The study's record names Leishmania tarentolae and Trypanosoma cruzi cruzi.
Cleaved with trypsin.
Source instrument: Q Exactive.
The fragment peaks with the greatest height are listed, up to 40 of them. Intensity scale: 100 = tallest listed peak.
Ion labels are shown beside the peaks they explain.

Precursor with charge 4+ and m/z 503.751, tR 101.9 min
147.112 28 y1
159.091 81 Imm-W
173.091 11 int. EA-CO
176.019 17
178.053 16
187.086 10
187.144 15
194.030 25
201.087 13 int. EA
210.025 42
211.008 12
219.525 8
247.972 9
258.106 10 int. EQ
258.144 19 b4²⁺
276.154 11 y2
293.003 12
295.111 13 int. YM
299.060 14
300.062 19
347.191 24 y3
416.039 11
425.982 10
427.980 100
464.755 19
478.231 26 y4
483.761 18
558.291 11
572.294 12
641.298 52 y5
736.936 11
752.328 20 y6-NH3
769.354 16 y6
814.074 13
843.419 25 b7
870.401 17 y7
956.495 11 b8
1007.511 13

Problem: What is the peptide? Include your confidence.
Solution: KKEEAEQLWTQYMAEK
Conf.: 99%

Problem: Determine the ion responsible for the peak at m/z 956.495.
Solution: The peak at m/z 956.495 comes from b8, that is, the first 8 residues (KKEEAEQL), charge 1+.

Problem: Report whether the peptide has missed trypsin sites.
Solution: The enzyme failed to cut after K1 and K2, giving a count of 2.